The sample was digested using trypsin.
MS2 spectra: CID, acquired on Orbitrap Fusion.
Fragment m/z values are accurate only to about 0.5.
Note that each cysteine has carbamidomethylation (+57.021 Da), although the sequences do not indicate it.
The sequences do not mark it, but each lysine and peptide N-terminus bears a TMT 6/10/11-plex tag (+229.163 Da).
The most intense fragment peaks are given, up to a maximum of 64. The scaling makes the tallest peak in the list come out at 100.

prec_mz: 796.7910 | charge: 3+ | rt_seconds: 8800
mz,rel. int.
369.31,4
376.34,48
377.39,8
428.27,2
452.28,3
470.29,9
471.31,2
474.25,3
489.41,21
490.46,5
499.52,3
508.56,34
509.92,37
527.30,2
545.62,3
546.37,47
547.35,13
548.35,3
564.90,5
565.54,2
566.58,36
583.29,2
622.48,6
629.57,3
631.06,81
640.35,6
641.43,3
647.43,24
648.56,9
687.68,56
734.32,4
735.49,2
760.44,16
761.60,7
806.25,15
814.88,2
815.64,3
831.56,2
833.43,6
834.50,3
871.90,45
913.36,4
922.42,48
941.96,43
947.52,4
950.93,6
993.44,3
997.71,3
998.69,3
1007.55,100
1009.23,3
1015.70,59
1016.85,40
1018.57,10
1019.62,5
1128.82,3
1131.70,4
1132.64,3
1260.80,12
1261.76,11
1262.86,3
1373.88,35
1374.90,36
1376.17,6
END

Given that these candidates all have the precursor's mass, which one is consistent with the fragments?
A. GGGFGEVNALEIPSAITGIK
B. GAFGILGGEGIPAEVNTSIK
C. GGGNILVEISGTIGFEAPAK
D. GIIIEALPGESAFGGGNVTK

Select A (GGGFGEVNALEIPSAITGIK).

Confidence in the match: 0.99
What each peak is:
376.34,y1
489.41,y2
546.37,y3
647.43,y4
760.44,y5
831.56,y6
1015.70,y8
508.56,y8²⁺
1128.82,y9
564.90,y9²⁺
734.32,b6
833.43,b7
947.52,b8
1018.57,b9
509.92,b9²⁺
1131.70,b10
566.58,b10²⁺
1260.80,b11
631.06,b11²⁺
1373.88,b12
687.68,b12²⁺
814.88,b15²⁺
871.90,b16²⁺
922.42,b17²⁺
997.71,y8-H2O
806.25,b15-H2O²⁺
377.39,y1 isotope
490.46,y2 isotope
547.35,y3 isotope
648.56,y4 isotope
735.49,b6 isotope
761.60,y5 isotope
834.50,b7 isotope
1016.85,y8 isotope
1019.62,b9 isotope
1132.64,b10 isotope
1261.76,b11 isotope
1374.90,b12 isotope